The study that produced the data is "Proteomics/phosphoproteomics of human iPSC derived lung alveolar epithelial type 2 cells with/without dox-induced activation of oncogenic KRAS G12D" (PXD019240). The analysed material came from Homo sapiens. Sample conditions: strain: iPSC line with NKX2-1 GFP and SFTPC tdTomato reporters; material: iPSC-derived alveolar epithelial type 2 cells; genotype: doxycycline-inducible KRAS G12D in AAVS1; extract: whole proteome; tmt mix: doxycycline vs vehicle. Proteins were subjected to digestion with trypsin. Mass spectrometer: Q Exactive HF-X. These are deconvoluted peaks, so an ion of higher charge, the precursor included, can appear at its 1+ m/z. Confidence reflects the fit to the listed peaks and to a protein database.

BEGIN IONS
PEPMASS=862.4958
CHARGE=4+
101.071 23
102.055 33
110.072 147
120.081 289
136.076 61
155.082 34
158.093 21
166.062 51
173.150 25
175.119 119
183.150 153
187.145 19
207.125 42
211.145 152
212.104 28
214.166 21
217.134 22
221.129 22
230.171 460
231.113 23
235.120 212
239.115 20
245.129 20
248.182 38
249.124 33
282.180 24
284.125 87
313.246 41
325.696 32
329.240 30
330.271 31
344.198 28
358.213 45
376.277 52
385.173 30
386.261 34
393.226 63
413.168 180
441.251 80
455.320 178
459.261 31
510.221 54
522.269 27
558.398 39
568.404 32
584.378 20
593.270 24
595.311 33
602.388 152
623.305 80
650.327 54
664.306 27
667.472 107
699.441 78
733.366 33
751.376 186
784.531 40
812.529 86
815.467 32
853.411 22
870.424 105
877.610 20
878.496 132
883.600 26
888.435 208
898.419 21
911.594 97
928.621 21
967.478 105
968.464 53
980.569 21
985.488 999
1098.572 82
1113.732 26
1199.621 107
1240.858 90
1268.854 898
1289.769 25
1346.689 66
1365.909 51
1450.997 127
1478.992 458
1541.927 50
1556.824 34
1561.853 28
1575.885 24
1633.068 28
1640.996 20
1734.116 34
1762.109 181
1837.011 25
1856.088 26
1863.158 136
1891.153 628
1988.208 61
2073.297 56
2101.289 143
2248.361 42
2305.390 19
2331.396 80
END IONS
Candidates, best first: {"K[+229.1629]PFPLVK[+229.1629]PLPGEEPLFTIPHTQEAFR": "98%"}
Mods: a TMT 6/10/11-plex tag on K1 and a TMT 6/10/11-plex tag on K7; Theoretical neutral mass: 3445.9532 Da; Share of listed intensity explained: 88%; Bonds covered: 22 of 25; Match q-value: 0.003; Residues the ladder does not order: K1-P2, P10-G11, A24-F25
Ion assignments:
101.07,immonium Q
102.06,immonium E
110.07,immonium H
120.08,immonium F
155.08,internal PG
158.09,y1-17
175.12,y1
183.15,internal PL-28
207.13,internal PH-28
211.15,internal PL
217.13,internal PF-28
221.13,internal FT-28
230.17,whole tag
231.11,internal FT-18
235.12,internal PH
239.12,internal HT
245.13,internal PF
249.12,internal FT
284.13,internal PGE
330.27,a1
358.21,internal FPL
393.23,y3
413.17,internal PGEE
455.32,b2
459.26,internal PLFT
510.22,internal PGEEP
522.27,y4
568.40,internal K[+229.1629]PL
584.38,b3-18
593.27,internal PHTQE
602.39,b3
623.31,internal PLPGEE
650.33,y5
664.31,internal PHTQEA
667.47,internal PLVK[+229.1629]
699.44,b4
733.37,y6-18
751.38,y6
784.53,a5
812.53,b5
870.42,y7-18
877.61,internal PLVK[+229.1629]PL
883.60,a6
888.44,y7
911.59,b6
967.48,y8-18
968.46,y8-17
985.49,y8
1098.57,y9
1199.62,y10
1240.86,a7
1268.85,b7
1346.69,y11
1365.91,b8
1451.00,a9
1478.99,b9
1556.82,y13
1633.07,b11
1734.12,a12
1762.11,b12
1863.16,a13
1891.15,b13
1988.21,b14
2073.30,a15
2101.29,b15
2248.36,b16
2331.40,b17-18